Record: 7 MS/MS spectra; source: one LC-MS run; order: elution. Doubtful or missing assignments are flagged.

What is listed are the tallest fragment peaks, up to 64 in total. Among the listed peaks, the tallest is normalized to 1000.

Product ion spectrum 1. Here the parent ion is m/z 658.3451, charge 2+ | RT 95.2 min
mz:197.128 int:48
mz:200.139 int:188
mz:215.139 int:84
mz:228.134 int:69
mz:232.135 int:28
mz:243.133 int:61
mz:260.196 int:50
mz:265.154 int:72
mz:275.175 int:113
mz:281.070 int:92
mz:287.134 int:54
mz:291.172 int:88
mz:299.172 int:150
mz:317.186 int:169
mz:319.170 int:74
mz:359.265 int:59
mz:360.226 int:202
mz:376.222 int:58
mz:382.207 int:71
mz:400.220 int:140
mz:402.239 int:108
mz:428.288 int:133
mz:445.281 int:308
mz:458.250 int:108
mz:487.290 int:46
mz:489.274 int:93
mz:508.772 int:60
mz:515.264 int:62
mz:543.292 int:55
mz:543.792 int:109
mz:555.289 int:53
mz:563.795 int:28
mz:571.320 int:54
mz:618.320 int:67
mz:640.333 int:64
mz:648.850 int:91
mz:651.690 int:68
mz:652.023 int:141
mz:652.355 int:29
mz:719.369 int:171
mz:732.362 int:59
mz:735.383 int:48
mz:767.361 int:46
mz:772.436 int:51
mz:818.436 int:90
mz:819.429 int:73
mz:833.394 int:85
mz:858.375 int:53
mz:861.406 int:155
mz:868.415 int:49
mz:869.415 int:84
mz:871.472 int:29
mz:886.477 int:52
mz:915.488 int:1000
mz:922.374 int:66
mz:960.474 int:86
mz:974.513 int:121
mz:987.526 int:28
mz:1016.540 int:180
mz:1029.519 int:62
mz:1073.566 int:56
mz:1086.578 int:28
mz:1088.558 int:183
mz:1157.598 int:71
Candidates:
- LGQTPVTEAVSGR selected as M+1 [very likely]
Matched peaks:
287.13 → int GQT
299.17 → b3
319.17 → y3
382.21 → b4-H2O
400.22 → b4
458.25 → y9++
489.27 → y5
508.77 → y10++
563.80 → y11-H2O++
618.32 → y6
648.85 → parent-H2O++
719.37 → y7
818.44 → y8
915.49 → y9
1016.54 → y10

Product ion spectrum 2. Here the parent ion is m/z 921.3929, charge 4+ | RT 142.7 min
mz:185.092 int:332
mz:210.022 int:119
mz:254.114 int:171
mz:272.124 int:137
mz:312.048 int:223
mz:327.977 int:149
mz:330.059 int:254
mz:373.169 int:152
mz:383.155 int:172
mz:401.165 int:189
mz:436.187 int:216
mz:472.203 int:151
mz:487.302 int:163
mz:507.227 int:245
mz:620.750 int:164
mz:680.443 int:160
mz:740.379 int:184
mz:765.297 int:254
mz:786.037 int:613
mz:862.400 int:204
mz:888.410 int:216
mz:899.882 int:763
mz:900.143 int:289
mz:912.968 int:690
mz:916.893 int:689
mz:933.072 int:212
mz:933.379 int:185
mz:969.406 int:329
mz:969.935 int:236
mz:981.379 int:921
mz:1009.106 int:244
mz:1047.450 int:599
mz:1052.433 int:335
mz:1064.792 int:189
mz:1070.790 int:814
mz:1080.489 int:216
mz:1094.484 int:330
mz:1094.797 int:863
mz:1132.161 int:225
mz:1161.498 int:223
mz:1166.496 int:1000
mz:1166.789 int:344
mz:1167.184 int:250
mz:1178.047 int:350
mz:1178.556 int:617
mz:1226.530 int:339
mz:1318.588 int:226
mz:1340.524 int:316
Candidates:
- SPSEAADEVC[+57.0215]ALEEKEPQKN[+0.9840]ESSNASEEEAC[+57.0215]EK [toss-up]
- SPSEAADEVC[+57.0215]ALEEKEPQ[+0.9840]KNESSNASEEEAC[+57.0215]EK [long shot]
- SPSEAADEVC[+57.0215]ALEEKEPQKNESSNASEEEAC[+57.0215]EK selected as M+1 [long shot]
Matched peaks (best match):
185.09 → b2
254.11 → y4++
272.12 → b3
373.17 → a4
383.16 → y6++
401.17 → b4
436.19 → y3
472.20 → b5
507.23 → y4
765.30 → y6
916.89 → parent-H2O++++
933.07 → y24+++
969.41 → y17++
981.38 → y8
1009.11 → y26+++
1047.45 → y27+++
1052.43 → y9
1094.80 → y29+++
1340.52 → y12

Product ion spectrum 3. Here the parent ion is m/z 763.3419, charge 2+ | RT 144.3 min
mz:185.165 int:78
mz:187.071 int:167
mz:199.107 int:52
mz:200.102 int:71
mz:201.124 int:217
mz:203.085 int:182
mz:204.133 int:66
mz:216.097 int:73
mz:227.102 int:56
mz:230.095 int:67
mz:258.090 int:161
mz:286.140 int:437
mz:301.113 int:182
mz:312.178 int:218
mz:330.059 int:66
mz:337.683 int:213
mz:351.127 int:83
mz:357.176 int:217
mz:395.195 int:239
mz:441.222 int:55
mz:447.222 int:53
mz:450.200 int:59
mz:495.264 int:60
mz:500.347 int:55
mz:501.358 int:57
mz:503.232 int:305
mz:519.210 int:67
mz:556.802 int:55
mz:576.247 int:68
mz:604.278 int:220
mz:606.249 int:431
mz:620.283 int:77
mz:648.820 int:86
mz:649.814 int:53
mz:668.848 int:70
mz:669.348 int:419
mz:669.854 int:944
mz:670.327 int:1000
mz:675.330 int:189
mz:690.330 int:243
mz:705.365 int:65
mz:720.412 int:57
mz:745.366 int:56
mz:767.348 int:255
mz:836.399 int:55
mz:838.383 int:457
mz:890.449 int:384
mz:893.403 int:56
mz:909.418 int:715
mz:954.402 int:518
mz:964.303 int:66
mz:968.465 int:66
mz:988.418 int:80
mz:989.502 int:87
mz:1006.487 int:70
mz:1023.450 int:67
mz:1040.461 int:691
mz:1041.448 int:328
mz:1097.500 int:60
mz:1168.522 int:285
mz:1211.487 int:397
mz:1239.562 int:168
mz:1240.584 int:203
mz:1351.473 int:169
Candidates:
- GEVAQMAAYYEHR selected as M+1 [very likely]
Matched peaks:
187.07 → b2
286.14 → b3
312.18 → y2
357.18 → b4
441.22 → y3
576.25 → y9-NH3++
604.28 → y4
620.28 → y10++
767.35 → y5
838.38 → y6
909.42 → y7
1040.46 → y8
1168.52 → y9
1239.56 → y10

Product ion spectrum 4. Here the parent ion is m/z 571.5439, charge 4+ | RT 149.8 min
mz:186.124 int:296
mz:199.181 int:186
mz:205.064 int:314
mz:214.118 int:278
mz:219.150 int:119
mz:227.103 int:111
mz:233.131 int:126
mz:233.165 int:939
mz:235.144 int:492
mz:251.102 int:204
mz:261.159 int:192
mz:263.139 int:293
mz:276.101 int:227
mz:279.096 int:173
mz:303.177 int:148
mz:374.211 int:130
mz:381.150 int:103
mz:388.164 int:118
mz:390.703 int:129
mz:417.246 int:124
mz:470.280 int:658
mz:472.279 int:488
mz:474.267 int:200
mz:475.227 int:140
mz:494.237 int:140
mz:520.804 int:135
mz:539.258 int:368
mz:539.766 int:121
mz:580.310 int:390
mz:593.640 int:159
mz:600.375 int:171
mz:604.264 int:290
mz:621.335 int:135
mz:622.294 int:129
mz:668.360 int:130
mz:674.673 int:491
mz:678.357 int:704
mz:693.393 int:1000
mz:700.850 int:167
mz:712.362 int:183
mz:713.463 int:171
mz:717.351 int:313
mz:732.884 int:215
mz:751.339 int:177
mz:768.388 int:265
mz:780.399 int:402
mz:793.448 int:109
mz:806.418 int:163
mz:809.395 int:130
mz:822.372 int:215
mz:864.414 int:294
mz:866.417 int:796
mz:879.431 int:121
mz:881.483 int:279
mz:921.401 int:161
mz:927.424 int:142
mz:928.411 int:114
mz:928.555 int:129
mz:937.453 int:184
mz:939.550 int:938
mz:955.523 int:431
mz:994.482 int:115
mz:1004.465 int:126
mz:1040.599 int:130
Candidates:
- FLNEHLQEAC[+57.0215]TPELKPVEK selected as M+1 [likely]
- FLN[+0.9840]EHLQEAC[+57.0215]TPELKPVEK [long shot]
- FLNEHLQ[+0.9840]EAC[+57.0215]TPELKPVEK [long shot]
Matched peaks (best match):
233.17 → a2
261.16 → b2
381.15 → int NEH
470.28 → y8++
472.28 → y4
494.24 → int LNEH
520.80 → y9++
593.64 → y15+++
600.38 → y5
674.67 → y17+++
700.85 → y12++
712.36 → y18+++
713.46 → y6
939.55 → y8
994.48 → b8-NH3
1040.60 → y9

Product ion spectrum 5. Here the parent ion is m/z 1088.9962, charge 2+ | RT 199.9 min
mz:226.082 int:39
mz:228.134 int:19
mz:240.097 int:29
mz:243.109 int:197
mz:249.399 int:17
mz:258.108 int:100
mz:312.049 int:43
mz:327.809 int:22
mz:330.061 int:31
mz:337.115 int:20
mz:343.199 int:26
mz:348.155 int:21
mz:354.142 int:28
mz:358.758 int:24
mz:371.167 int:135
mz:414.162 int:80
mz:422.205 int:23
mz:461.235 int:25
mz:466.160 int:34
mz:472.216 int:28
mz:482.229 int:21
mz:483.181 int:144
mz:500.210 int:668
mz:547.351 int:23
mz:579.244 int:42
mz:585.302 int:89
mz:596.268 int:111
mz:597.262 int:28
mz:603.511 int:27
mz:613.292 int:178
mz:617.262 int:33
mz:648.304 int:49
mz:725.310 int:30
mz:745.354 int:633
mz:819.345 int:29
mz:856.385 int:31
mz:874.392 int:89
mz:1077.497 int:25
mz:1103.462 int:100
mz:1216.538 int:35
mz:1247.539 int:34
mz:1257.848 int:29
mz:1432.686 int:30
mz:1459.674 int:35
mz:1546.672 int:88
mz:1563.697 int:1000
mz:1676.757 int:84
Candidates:
- NQQEIPSYLNDEPPEGSMK selected as M+1 [very likely]
Matched peaks:
226.08 → b2-NH3
228.13 → int LN
240.10 → int QE-H2O
243.11 → b2
258.11 → int QE
348.16 → y3-NH3
354.14 → b3-NH3
371.17 → b3
422.21 → y4
461.24 → int IPSY
472.22 → a4
483.18 → b4-NH3
500.21 → b4
585.30 → a5
596.27 → b5-NH3
613.29 → b5
648.30 → y6
725.31 → y13-NH3++
745.35 → y7
856.39 → y8-H2O
874.39 → y8
1103.46 → y10
1216.54 → y11
1546.67 → y14-NH3
1563.70 → y14
1676.76 → y15

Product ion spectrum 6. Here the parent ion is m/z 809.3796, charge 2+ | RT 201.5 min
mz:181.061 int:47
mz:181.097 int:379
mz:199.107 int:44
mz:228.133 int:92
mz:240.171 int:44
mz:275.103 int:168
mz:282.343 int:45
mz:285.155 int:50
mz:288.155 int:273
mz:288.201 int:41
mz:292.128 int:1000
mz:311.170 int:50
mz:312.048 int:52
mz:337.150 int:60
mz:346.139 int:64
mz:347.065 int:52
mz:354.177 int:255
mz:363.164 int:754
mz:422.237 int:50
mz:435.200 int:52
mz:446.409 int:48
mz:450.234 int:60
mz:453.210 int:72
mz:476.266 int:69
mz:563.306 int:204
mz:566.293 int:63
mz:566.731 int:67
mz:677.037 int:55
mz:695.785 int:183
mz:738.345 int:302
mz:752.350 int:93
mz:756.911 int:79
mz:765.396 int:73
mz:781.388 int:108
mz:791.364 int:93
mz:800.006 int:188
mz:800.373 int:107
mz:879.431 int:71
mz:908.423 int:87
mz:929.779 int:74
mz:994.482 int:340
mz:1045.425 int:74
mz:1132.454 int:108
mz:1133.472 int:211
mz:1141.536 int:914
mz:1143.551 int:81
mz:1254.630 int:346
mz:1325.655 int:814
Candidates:
- YQAIFDNTTSLTDK selected as M+1 [very likely]
Matched peaks:
275.10 → b2-NH3
292.13 → b2
346.14 → b3-NH3
363.16 → b3
476.27 → y4
563.31 → y5
738.35 → b6
765.40 → y7
800.37 → parent-NH3++
879.43 → y8
994.48 → y9
1141.54 → b10
1254.63 → y11
1325.66 → y12

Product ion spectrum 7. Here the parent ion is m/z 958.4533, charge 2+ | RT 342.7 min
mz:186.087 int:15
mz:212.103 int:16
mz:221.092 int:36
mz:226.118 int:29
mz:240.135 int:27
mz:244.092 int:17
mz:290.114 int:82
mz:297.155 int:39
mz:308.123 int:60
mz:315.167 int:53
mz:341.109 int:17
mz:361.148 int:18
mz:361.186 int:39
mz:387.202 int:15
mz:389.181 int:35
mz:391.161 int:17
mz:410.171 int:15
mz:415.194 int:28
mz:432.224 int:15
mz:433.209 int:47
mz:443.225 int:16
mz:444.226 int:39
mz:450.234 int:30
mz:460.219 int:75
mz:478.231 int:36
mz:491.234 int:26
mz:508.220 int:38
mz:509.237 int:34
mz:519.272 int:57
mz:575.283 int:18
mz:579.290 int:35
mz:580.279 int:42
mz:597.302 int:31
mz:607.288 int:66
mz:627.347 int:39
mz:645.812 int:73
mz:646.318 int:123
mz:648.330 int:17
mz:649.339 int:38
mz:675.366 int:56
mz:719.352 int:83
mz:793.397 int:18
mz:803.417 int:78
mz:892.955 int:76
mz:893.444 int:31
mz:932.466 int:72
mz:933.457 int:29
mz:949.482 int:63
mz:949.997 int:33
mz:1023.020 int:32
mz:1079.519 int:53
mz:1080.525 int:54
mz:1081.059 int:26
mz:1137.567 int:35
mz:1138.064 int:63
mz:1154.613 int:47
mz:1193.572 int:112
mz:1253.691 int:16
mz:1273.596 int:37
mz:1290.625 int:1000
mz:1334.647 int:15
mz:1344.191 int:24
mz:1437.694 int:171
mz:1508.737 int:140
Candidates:
- YGSVAFPNFEQGVAC[+57.0215]LR selected as M+1 [very likely]
Matched peaks:
186.09 → int QG
212.10 → int PN
221.09 → b2
290.11 → b3-H2O
308.12 → b3
315.17 → int GSVA
389.18 → b4-H2O
391.16 → int NFE
444.23 → int VAC[+57.0215]L
450.23 → a5
460.22 → b5-H2O
478.23 → b5
519.27 → y4
607.29 → b6-H2O
645.81 → y11++
646.32 → y11++ isotope
675.37 → y6
719.35 → y12++
803.42 → y7
932.47 → y8
1079.52 → y9
1080.53 → y9 isotope
1193.57 → y10
1273.60 → y11-NH3
1290.63 → y11
1437.69 → y12
1508.74 → y13

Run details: The sample under study is from Homo sapiens. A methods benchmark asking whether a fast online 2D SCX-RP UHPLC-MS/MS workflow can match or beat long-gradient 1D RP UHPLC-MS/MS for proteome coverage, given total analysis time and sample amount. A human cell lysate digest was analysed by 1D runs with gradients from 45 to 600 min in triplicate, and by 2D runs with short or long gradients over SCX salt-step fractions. Sample conditions: material: cell lysate tryptic digest; method: 1D RP UHPLC-MS/MS, 600 min gradient. Digestion was done with trypsin. The fragments were produced by HCD.